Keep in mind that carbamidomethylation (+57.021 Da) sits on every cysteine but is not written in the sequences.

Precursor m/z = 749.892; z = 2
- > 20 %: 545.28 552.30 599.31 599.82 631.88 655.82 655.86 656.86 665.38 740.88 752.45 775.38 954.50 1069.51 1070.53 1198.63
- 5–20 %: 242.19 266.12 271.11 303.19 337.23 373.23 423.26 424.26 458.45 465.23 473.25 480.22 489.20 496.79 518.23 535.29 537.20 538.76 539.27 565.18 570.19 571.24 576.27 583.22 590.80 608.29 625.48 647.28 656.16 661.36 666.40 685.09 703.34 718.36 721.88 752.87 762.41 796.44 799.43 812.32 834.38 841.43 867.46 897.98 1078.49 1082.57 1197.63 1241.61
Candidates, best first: {"GMLKDSAMLEYLK": "good"}
Monoisotopic mass: 1497.7571 Da
Observed mass: 1497.769 Da
Peaks accounted for: [(373.23, "int(MLK)"), (423.26, "y3"), (465.23, "b9-18^2"), (538.76, "b10^2"), (545.28, "b5"), (552.30, "y4"), (590.80, "y10-17^2"), (599.31, "y10^2"), (599.82, "y10^2 iso1"), (655.86, "y11^2"), (665.38, "y5"), (703.34, "b7"), (740.88, "parent-18^2"), (796.44, "y6"), (834.38, "b8"), (867.46, "y7"), (954.50, "y8"), (1069.51, "y9"), (1197.63, "y10")]

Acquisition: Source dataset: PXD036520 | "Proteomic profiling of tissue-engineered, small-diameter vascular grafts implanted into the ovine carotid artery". The origin of the sample is Ovis aries. Cleaved with trypsin. Data acquired on timsTOF Pro.